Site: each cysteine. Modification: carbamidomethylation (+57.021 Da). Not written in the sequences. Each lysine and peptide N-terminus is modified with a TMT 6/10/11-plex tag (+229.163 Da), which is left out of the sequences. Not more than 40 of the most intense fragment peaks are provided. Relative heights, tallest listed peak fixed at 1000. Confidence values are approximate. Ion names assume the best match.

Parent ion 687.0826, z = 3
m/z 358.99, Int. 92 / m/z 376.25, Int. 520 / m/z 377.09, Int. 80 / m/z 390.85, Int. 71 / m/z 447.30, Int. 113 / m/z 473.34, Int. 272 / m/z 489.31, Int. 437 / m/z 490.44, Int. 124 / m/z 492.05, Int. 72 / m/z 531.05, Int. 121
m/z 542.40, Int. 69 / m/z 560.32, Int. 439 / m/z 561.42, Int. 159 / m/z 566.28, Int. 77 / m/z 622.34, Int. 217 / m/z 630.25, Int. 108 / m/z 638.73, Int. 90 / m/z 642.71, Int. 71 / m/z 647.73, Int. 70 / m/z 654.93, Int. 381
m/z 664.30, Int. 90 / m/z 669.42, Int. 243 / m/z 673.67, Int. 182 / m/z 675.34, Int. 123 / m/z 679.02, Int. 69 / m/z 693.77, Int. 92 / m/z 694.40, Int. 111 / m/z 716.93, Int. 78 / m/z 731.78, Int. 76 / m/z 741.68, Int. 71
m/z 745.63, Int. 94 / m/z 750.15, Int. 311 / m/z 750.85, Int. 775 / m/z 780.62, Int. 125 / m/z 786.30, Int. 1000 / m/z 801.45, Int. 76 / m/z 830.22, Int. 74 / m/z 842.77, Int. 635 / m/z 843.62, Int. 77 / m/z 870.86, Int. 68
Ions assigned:
376.25,y1
489.31,y2
560.32,y3
673.67,y4
801.45,y5
630.25,b9(2+)
693.77,b10(2+)
750.85,b11(2+)
786.30,b12(2+)
842.77,b13(2+)
542.40,y3-H2O
377.09,y1 isotope
490.44,y2 isotope
561.42,y3 isotope
Hits: {"NINVAELFQQIAIK": "99%"}
Modified residues: only the fixed ones
Chemical formula: C89[13C]8H161N21[15N]2O25
Calculated mass: 2058.2243 Da
Precursor error: +0.8 ppm
Intensity explained: 59%
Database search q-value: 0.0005
Order taken from the database: N1-Q9

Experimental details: Sample origin: Paratrimastix pyriformis. Sample details: material: cells; tmt channels: differential centrifugation subcellular fractions (LOPIT). The sample was digested using trypsin. Recorded with CID fragmentation (instrument: Orbitrap Fusion). Fragment tolerance: 0.5 m/z.